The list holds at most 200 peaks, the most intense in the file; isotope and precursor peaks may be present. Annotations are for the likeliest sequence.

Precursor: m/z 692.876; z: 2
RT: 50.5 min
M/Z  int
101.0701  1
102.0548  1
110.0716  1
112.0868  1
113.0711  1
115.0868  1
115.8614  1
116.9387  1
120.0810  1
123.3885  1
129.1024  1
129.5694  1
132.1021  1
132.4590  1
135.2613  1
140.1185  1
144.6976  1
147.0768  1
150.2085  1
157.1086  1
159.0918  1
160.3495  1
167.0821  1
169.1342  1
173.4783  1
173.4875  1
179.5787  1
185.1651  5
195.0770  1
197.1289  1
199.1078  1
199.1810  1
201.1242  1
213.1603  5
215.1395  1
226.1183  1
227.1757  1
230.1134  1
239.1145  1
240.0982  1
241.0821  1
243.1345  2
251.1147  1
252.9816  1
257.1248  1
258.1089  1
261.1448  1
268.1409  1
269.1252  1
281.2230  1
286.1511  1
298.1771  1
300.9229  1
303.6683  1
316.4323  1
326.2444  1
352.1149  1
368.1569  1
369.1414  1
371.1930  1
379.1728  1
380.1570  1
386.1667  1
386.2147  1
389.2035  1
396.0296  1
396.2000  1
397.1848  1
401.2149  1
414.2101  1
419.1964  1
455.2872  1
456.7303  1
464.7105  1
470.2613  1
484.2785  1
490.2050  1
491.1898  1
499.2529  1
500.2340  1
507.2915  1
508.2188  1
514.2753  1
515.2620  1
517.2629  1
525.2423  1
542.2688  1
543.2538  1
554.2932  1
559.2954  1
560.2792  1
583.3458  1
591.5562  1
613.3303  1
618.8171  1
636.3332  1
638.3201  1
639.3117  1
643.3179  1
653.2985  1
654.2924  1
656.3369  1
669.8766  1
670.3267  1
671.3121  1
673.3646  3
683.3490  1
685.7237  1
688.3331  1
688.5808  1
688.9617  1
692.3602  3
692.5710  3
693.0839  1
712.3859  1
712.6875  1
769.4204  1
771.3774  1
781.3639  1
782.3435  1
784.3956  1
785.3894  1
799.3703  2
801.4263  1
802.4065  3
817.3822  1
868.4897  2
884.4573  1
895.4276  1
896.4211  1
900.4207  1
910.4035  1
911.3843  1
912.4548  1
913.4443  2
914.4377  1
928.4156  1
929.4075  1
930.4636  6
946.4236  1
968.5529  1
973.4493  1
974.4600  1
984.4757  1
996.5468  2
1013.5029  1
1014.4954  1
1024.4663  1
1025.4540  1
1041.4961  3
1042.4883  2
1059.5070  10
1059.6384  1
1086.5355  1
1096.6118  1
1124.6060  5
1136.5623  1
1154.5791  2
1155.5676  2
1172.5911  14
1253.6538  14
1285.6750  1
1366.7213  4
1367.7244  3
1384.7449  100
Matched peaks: 132.1021 [y1 +I], 261.1448 [y2 +E], 389.2035 [y3 +Q], 517.2629 [y4 +Q], 673.3646 [y5 +R], 802.4065 [y6 +E], 930.4636 [y7 +Q], 1059.5070 [y8 +E], 1172.5911 [y9 +L], 1285.6750 [y10 +L], 213.1603 [b2 +VL], 326.2444 [b3 +L], 455.2872 [b4 +E], 583.3458 [b5 +Q], 712.3859 [b6 +E], 868.4897 [b7 +R], 996.5468 [b8 +Q], 1124.6060 [b9 +Q], 1253.6538 [b10 +E], 243.1345 [y2-H2O], 371.1930 [y3-H2O], 499.2529 [y4-H2O], 500.2340 [y4-NH3], 656.3369 [y5-NH3], 784.3956 [y6-H2O], 912.4548 [y7-H2O], 913.4443 [y7-NH3], 456.7303 [y7-H2O^2], 1041.4961 [y8-H2O], 1154.5791 [y9-H2O], 1155.5676 [y9-NH3], 554.2932 [b9-NH3^2], 618.8171 [b10-NH3^2], 185.1651 [a2], 968.5529 [a8], 1096.6118 [a9], 1384.7449 [prec], 199.1810 [int LL-CO], 227.1757 [int LL], 230.1134 [int EQ-CO], 240.0982 [int EQ-H2O], 257.1248 [int QQ], 258.1089 [int EQ], 268.1409 [int ER-H2O], 286.1511 [int ER], 368.1569 [int QQE-H2O], 386.1667 [int QQE], 396.2000 [int QER-H2O], 414.2101 [int QER], 484.2785 [int LLEQ], 542.2688 [int QERQ], 543.2538 [int EQER], 101.0701 [imm(Q)], 102.0548 [imm(E)], 112.0868 [imm(R-NH3)]
Top hit: VLLEQERQQEI
Assignment confidence: secure
Modifications: none | Formula: C59H101N17O21 | Share of listed intensity explained: 82% | Bond coverage: 10 of 10 | Source protein: Splicing factor 3B subunit 2 (SF3B2, Q13435) | Residues: 186-196 | Organism: Homo sapiens | Observed mass: 1383.737 Da | Residues the ladder does not order: none

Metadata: The sample was prepared from Homo sapiens. Experimental condition: run type: fraction series; strain: SK-N-MC expressing HLA-A*02:01; material: cells; health: Ewing sarcoma; treatment: untreated; extract: HLA class I peptides (bb7.2 immunoprecipitation); fraction: 7. Which protease was used? None; the peptides were measured undigested. Spectra were acquired on Orbitrap Fusion.